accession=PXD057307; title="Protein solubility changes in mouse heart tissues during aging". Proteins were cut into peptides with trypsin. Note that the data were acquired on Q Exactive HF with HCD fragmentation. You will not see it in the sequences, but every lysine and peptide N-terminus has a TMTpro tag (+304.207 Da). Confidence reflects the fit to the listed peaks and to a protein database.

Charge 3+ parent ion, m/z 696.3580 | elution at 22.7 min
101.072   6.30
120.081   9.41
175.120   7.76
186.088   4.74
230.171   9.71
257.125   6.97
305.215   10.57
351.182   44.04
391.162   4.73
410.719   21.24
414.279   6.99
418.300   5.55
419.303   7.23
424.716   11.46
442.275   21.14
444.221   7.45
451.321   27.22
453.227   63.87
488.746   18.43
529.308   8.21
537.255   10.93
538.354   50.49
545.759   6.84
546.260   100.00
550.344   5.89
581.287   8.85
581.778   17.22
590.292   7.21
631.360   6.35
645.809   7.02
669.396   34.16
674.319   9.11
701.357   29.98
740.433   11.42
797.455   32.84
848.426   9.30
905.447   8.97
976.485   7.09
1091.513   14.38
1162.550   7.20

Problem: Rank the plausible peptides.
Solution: HSGDFGADAQGAMSK (99%)

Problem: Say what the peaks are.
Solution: 101.072 immonium Q, 120.081 immonium F, 186.088 int QG, 257.125 int AQG, 305.215 tag ion, 351.182 b4^2+, 391.162 int DFGA, 414.279 a1, 424.716 b5^2+, 442.275 b1, 444.221 b6-18^2+, 451.321 y1, 453.227 b6^2+, 488.746 b7^2+, 529.308 b2, 537.255 b8-18^2+, 538.354 y2, 546.260 b8^2+, 581.778 b9^2+, 645.809 b10^2+, 669.396 y3, 674.319 b11^2+, 701.357 b4, 740.433 y4, 797.455 y5, 848.426 b5, 905.447 b6, 976.485 b7, 1091.513 b8, 1162.550 b9

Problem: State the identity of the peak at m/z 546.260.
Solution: At m/z 546.260 the ion is b8^2+, which denotes the first 8 residues (HSGDFGAD), charge 2+.

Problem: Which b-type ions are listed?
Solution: b1, b2, b4, b5, b6, b7, b8, b9, b10 and b11.